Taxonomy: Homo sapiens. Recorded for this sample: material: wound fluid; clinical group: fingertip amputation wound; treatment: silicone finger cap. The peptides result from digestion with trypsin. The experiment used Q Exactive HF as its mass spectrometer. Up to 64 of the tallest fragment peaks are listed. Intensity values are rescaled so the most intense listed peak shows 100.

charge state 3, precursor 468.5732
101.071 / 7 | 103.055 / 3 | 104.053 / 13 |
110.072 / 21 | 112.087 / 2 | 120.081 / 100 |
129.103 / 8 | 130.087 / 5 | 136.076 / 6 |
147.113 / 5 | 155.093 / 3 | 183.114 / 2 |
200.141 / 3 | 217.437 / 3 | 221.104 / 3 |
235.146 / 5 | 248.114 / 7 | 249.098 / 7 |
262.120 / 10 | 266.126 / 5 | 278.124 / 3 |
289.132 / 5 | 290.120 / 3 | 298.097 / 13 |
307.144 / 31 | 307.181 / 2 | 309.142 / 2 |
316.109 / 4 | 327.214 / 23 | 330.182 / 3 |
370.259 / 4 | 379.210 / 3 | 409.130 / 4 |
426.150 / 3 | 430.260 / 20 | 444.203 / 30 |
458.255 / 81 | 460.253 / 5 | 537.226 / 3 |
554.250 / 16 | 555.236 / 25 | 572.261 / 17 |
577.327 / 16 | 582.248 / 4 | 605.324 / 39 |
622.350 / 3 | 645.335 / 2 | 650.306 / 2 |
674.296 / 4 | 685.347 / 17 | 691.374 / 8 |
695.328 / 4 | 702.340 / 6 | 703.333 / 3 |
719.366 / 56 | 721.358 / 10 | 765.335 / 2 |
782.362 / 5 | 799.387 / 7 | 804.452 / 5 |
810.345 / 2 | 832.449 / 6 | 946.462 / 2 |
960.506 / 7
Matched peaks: {"immonium F": 120.081, "b4": 458.255, "b6": 719.366, "b5": 605.324, "y2": 307.144, "y3": 444.203, "y4-NH3": 555.236, "b3": 327.214, "immonium H": 110.072, "a4": 430.260, "y5": 685.347, "y4": 572.261, "y4-H2O": 554.250, "a5": 577.327, "int HC[Carbamidomethyl]": 298.097, "immonium M": 104.053, "int FN": 262.120, "y1-H2O": 129.103, "a6": 691.374, "y6": 799.387, "b8": 960.506, "immonium Q": 101.071, "b7": 832.449, "b6-NH3": 702.340, "int QH": 266.126, "a7": 804.452, "y1-NH3": 130.087, "y1": 147.113, "y2-H2O": 289.132, "y6-NH3": 782.362, "int IQH": 379.210, "y4-NH3^2": 278.124, "y2-NH3": 290.120, "immonium R-NH3": 112.087, "y7": 946.462}
Leading candidate: RLGMFNIQHC[Carbamidomethyl]K [high, 99%]
PTMs: carbamidomethylation on C10
Calculated monoisotopic mass: 1402.6962 Da
Observed mass: 1402.698 Da